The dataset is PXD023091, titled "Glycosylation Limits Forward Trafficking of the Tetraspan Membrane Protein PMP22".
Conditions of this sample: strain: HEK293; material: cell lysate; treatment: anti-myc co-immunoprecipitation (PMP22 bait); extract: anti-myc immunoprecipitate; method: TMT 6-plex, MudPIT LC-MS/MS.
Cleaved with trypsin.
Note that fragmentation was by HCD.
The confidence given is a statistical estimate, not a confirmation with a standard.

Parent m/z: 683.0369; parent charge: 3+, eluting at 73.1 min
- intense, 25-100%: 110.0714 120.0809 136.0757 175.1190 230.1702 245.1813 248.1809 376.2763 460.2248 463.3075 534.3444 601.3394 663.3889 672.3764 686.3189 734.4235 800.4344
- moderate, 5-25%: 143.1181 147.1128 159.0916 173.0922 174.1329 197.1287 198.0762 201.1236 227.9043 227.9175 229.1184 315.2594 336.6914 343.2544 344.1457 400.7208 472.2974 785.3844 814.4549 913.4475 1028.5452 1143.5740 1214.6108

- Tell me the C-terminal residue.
  The residue is lysine (K).

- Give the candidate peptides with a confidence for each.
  {"(+229.16)-ELEAQLDDAVAEASK(+229.16)": "98%"}

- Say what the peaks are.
  y1: 376.2763
y2: 463.3075
y3: 534.3444
y4: 663.3889
y5: 734.4235
b2: 472.2974
b3: 601.3394
b4: 672.3764
b5: 800.4344
b7: 1028.5452
b8: 1143.5740
b9: 1214.6108
internal LD-CO: 201.1236
internal LD: 229.1184
internal LDD: 344.1457
whole tag: 230.1702

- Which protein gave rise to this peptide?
  Serine/threonine-protein kinase MRCK beta (CDC42BPB, Q9Y5S2), residues 628 to 642.

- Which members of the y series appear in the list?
  y1, y2, y3, y4 and y5.

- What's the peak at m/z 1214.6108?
  At m/z 1214.6108: b9, corresponding to the first 9 residues (ELEAQLDDA), charge 1+.